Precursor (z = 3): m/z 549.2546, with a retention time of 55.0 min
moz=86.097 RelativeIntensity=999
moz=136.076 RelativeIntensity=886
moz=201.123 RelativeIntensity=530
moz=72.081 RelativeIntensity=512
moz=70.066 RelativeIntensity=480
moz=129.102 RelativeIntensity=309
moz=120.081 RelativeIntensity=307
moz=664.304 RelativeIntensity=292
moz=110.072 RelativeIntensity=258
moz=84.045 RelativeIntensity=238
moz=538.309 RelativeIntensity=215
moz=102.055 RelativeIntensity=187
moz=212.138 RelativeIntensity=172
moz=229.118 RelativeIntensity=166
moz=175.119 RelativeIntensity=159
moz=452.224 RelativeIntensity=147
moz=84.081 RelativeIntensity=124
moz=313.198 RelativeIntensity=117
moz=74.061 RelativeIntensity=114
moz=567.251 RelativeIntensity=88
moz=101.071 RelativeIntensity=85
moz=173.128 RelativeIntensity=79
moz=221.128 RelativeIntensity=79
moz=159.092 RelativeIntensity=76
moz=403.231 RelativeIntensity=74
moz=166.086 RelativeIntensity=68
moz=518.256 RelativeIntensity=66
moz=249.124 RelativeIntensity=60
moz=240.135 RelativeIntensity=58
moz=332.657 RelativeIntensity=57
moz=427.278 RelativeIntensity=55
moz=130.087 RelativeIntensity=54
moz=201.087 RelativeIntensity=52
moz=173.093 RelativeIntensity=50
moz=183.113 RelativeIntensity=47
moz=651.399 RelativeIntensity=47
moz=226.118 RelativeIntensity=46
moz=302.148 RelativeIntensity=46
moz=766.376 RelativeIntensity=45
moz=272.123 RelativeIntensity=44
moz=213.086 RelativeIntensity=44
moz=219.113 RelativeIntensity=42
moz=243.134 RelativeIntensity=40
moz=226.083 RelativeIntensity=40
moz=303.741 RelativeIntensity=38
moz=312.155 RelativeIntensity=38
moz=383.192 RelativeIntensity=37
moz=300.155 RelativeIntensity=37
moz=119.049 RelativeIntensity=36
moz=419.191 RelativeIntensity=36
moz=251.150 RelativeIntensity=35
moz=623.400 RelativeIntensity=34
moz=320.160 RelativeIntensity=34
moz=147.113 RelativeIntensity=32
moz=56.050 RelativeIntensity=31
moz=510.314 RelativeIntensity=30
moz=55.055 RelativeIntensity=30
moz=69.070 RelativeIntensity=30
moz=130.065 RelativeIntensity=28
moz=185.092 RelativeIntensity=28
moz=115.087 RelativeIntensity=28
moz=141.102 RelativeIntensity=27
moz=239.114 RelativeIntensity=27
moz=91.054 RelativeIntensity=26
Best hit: DLATFAEAYPDNYR
Match confidence: 0.90
Monoisotopic mass: 1644.7420 Da
Error: -0.0 ppm
Backbone bonds with an ion: 6 of 13
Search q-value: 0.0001
Organism: Fructobacillus tropaeoli
Measured neutral mass: 1644.742 Da
Order taken from the database: D1-L2, T4-Y9, N12-Y13
Peak identities: 175.12 -> y1, 452.22 -> y3, 567.25 -> y4, 664.30 -> y5, 332.66 -> y5^2+, 229.12 -> b2, 300.16 -> b3, 383.19 -> b4-H2O, 201.12 -> a2, 173.09 -> internal-AT, 185.09 -> internal-PD-CO, 201.09 -> internal-AE, 213.09 -> internal-PD, 219.11 -> internal-FA, 221.13 -> internal-TF-CO, 249.12 -> internal-TF, 272.12 -> internal-AEA, 302.15 -> internal-ATF-H2O, 320.16 -> internal-ATF, 419.19 -> internal-FAEA, 70.07 -> imm(P), 74.06 -> imm(T), 84.05 -> imm(E-H2O), 86.10 -> imm(L/I), 102.06 -> imm(E), 120.08 -> imm(F), 136.08 -> imm(Y)

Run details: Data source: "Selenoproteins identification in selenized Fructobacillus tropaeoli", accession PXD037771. The biological source of the sample is Fructobacillus tropaeoli. Conditions of this sample: strain: CRL 2034; material: cell-free extract; medium: MRSf; time: 24 h growth; extract: size-exclusion chromatography selenium peak fraction, trypsin digest. Proteins were cut into peptides with trypsin. MS/MS on Q Exactive HF, fragmentation by HCD.